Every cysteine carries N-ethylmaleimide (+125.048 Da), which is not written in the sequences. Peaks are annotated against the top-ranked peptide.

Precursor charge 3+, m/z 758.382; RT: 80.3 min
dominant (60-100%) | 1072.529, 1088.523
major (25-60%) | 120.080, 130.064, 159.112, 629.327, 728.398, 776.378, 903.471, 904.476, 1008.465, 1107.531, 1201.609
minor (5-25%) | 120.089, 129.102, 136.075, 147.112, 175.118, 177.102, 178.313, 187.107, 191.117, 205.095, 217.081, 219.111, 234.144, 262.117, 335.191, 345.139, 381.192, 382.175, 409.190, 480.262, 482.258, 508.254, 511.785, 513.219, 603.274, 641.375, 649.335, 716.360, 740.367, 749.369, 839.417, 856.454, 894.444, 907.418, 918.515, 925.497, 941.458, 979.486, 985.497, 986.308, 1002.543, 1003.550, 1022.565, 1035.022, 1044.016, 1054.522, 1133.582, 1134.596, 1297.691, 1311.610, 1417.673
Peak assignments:
F immonium 120.080
y1-H2O 129.102
y1 147.112
a2 159.112
b2 187.107
internal SE 217.081
y2 234.144
y3 335.191
internal SEQ 345.139
y4 482.258
y5 629.327
y6 728.398
y7-NH3 839.417
y7 856.454
y15^2+ 894.444
b9 941.458
y17^2+ 979.486
y8 985.497
y18-H2O^2+ 1035.022
y18^2+ 1044.016
y9-H2O 1054.522
y9 1072.529
b10 1088.523
b11 1201.609
b13 1417.673
Call: SVEGIKPDDFISEQVFFTSK 99%
Mods: none | Formula: C104H157N23O34 | Explained intensity: 49% | Backbone bonds with an ion: 14 of 19 | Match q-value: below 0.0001 | Precursor neutral mass: 2272.124 Da | Specificity: one end was not made by the enzyme | Order not shown by the fragments: S1-V2, G4-I5, K6-D9

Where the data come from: Species listed for the study: Yarrowia lipolytica and Rhodotorula toruloides. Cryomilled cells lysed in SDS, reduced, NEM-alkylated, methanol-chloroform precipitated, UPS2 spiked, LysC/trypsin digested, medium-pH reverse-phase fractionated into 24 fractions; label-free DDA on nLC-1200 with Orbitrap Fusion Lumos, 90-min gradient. Experimental condition: strain: IFO0880; material: cells; method: label-free data-dependent acquisition, Orbitrap Fusion Lumos. The proteins were cleaved with trypsin. Fragmentation was done with HCD.